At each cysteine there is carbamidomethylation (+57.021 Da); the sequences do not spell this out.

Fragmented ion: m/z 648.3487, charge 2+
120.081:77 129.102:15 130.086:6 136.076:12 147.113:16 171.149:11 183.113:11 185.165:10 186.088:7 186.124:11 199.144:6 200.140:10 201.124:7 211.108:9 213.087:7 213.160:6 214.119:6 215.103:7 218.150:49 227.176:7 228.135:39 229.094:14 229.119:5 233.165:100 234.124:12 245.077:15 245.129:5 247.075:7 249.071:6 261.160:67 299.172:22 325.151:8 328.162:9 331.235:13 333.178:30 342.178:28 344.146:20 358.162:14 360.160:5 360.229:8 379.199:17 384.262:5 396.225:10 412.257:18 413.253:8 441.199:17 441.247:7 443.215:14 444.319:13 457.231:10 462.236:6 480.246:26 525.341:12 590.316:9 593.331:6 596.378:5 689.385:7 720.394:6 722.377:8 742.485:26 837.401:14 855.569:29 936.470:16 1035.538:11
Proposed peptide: FLVVDEIFN[+0.9840]AK (very strong)
PTMs: deamidation on N9
Formula: C62H94N12O18
Precursor error: +1.5 ppm
Explained intensity: 58%
Backbone bonds with an ion: 9 of 10
Protein: Autotransporter beta-domain protein (HMPREF0397_1159, D5RD74)
Measured neutral mass: 1294.683 Da
Order not shown by the fragments: F1-L2
Ions assigned: imm(F) = 120.08, y1-H2O = 129.10, y1-NH3 = 130.09, y1 = 147.11, internal-VV-CO = 171.15, internal-LV-CO = 185.17, internal-VV = 199.14, y2-H2O = 200.14, y2-NH3 = 201.12, internal-LV = 213.16, internal-VD = 215.10, y2 = 218.15, a2 = 233.17, internal-DE = 245.08, b2 = 261.16, y3 = 333.18, internal-VDE = 344.15, internal-DEI = 358.16, b3 = 360.23, internal-VVDE = 443.22, internal-VDEI = 457.23, y4-H2O = 462.24, y4 = 480.25, y5 = 593.33, y6 = 722.38, y7 = 837.40, y8 = 936.47, y9 = 1035.54

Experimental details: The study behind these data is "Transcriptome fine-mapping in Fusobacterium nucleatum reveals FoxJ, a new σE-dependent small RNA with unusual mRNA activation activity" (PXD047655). organism=Fusobacterium nucleatum subsp. nucleatum ATCC 23726. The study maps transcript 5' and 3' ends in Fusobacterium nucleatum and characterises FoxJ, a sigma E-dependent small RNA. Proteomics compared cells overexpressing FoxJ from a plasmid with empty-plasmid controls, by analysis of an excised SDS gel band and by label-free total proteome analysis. The sample: strain: ATCC 23726; material: cells; genome: NZ_CP028109.1. Protease for the digest: trypsin. The fragmentation method was HCD, and the measurements were made on Orbitrap Fusion.